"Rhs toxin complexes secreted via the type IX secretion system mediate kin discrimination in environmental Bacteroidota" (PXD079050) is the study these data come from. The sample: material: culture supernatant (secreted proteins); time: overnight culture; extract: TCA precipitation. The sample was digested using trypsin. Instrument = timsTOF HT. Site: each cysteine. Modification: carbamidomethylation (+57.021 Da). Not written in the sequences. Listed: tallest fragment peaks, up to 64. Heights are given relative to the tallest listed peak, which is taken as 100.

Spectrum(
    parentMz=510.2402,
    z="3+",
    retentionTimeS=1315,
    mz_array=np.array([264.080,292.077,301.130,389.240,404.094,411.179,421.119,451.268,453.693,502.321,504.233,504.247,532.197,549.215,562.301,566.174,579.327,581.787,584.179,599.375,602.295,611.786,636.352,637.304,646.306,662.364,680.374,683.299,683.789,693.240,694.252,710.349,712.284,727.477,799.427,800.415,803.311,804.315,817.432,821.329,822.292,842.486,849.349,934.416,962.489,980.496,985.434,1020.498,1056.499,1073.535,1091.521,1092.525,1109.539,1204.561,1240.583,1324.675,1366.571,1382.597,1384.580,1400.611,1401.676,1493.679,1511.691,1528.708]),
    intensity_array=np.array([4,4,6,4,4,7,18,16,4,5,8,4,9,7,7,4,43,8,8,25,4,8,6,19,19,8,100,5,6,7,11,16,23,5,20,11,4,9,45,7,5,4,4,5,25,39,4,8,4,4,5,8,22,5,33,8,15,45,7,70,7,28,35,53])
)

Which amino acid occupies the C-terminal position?
R, arginine.

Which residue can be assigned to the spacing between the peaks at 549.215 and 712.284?
Peak-to-peak difference 163.069; matches tyrosine (Y), residue mass 163.063.

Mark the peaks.
  451.27 y3 +YLR
  579.33 y4 +Q
  680.37 y5 +T
  817.43 y6 +H
  980.50 y7 +Y
  1109.54 y8 +E
  1240.58 y9 +M
  1400.61 y10 +C
  549.22 b4
  712.28 b5 +Y
  562.30 y4-NH3
  662.36 y5-H2O
  799.43 y6-H2O
  962.49 y7-H2O
  1091.52 y8-H2O
  611.79 y9-H2O 2+
  1382.60 y10-H2O
  504.23 parent-H2O 3+
  1528.71 parent
  292.08 internal CM
  301.13 internal YH
  421.12 internal CME

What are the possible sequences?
{"KCMEYHTQYLR": "near certain"}

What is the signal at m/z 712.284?
The signal at m/z 712.284 corresponds to b5, namely the first 5 residues (KCMEY), charge 1+.

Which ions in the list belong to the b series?
b4 and b5.

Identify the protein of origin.
Uncharacterized protein (D1631_12010, A0A3M7TI81), residues 103 to 113; the same sequence is also encoded elsewhere (other genes: 1).

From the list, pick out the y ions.
y3, y4, y5, y6, y7, y8, y9 and y10.